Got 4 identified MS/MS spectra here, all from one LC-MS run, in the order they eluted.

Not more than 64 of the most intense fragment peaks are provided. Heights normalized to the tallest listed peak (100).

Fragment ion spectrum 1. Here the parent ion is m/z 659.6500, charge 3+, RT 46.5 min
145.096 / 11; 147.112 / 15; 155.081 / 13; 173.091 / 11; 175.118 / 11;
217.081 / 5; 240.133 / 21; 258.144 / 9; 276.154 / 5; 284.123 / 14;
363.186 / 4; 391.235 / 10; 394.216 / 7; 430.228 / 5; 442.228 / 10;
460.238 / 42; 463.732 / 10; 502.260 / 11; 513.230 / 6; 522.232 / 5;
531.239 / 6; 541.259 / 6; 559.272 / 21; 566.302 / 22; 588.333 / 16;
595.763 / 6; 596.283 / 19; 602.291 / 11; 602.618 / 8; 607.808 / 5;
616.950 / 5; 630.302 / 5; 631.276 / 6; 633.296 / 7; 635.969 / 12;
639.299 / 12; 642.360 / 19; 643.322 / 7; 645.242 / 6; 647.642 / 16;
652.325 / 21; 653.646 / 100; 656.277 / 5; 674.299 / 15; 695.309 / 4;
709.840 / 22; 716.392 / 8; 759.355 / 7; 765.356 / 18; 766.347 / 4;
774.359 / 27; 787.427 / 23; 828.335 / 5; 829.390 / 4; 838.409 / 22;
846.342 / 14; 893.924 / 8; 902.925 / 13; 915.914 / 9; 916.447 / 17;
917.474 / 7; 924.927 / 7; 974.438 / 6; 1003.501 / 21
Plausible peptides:
1. ATEKEN[+0.9840]GDKSEAQKPSEK	99%
Peaks accounted for:
145.10 a2
147.11 y1
155.08 b2-H2O
173.09 b2
217.08 int. SE
258.14 y2-H2O
276.15 y2
284.12 b3-H2O
363.19 y3
394.22 y7++
430.23 b4
442.23 y4-H2O
460.24 y4
522.23 b10-H2O++
531.24 b10++
541.26 b5-H2O
559.27 b5
566.30 y10++
588.33 y5
595.76 b11++
602.29 y16+++
631.28 b12++
635.97 y17+++
643.32 y12-H2O++
652.33 y12++
653.65 prec-H2O+++
674.30 b6
695.31 b13++
709.84 y13++
716.39 y6
759.36 b14++
765.36 y14-H2O++
774.36 y14++
787.43 y7
828.34 b8-H2O
838.41 y15++
846.34 b8
893.92 y16-H2O++
902.93 y16++
915.91 b17++
974.44 b9
1003.50 y9

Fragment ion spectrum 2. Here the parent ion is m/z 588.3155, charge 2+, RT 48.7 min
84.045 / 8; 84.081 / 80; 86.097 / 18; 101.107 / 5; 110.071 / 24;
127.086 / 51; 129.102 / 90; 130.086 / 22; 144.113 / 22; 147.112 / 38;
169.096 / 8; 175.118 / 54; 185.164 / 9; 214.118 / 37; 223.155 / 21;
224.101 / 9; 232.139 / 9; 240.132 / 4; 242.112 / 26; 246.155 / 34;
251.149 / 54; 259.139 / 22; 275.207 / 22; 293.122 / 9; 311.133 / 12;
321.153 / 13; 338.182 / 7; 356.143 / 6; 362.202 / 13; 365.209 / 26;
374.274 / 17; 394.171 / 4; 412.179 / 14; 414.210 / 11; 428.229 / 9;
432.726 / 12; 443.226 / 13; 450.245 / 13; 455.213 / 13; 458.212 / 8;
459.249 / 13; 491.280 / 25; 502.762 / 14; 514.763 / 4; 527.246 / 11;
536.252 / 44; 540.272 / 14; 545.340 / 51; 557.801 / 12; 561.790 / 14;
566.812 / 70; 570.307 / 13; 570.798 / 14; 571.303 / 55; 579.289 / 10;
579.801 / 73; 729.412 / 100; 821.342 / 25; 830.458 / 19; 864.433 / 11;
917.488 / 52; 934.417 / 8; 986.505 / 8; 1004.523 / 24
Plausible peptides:
1. [+43.0058]-KSSTPEEVKK	98%
Peaks accounted for:
84.05 imm E-H2O
84.08 imm K-NH3
101.11 imm K
129.10 y1-H2O
130.09 y1-NH3
144.11 a1
147.11 y1
242.11 b2-NH3
259.14 b2
275.21 y2
356.14 int. PEE
365.21 y6++
374.27 y3
450.25 y8-H2O++
455.21 int. PEEV
459.25 y8++
502.76 y9++
527.25 b5-NH3
579.80 prec-NH3++
729.41 y6
830.46 y7
917.49 y8
986.51 y9-H2O
1004.52 y9

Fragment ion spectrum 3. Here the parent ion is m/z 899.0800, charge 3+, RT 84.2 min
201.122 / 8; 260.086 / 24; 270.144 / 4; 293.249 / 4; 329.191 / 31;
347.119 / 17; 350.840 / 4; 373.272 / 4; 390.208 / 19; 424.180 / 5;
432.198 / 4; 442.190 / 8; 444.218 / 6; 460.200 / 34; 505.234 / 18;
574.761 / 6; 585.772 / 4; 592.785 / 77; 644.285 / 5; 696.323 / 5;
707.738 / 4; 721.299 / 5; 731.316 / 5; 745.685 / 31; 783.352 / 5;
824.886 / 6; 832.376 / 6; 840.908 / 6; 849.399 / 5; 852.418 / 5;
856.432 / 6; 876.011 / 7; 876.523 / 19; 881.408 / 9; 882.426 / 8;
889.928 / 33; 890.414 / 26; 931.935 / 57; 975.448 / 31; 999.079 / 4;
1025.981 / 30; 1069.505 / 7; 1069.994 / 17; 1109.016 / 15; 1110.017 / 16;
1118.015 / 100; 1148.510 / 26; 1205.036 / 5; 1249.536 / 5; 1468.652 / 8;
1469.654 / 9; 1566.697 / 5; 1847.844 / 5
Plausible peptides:
1. LSSGDPSTSPSLSQTTPSKDTDDQSR at M+1	90%
Peaks accounted for:
201.12 b2
260.09 int. SGD
270.14 b3-H2O
347.12 int. SSGD
390.21 y3
442.19 b5-H2O
460.20 b5
505.23 y4
574.76 y10++
644.29 b7
731.32 y13-NH3++
783.35 y14++
931.94 y17++
975.45 y18++
1025.98 y19++
1109.02 y21-H2O++
1118.02 y21++
1148.51 y10

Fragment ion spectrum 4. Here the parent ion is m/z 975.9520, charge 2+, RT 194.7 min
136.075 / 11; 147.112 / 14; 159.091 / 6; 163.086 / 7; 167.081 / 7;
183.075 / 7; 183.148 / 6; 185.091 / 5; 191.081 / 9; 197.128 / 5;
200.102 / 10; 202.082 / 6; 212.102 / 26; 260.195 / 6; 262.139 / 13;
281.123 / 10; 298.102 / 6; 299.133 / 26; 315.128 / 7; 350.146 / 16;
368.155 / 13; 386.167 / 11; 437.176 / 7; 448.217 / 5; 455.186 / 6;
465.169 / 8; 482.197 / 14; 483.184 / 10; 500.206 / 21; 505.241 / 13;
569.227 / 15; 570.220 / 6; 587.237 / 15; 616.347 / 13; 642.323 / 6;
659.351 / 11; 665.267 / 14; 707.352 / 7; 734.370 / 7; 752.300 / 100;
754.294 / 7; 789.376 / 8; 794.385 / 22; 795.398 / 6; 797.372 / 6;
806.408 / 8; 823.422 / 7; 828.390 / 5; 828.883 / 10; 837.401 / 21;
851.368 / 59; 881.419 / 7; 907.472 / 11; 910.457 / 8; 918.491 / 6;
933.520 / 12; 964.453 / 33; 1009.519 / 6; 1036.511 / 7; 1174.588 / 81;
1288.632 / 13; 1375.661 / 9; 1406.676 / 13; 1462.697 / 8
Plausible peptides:
1. [+43.0058]-FSPNSSNPIIVSC[+57.0215]GWDK	99%
Peaks accounted for:
147.11 y1
159.09 imm W
163.09 a1
167.08 int. SP-H2O
185.09 int. SP
191.08 b1
202.08 int. NS
212.10 int. PN
262.14 y2
281.12 int. SPN-H2O
299.13 int. SPN
386.17 int. SPNS
448.22 y3
500.21 int. PNSSN
505.24 y4
665.27 y5
752.30 y6
828.39 y15-H2O++
828.88 y15-NH3++
837.40 y15++
851.37 y7
964.45 y8
1174.59 y10
1288.63 y11
1375.66 y12
1462.70 y13

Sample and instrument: Organism: Homo sapiens. Fragmentation was done with HCD.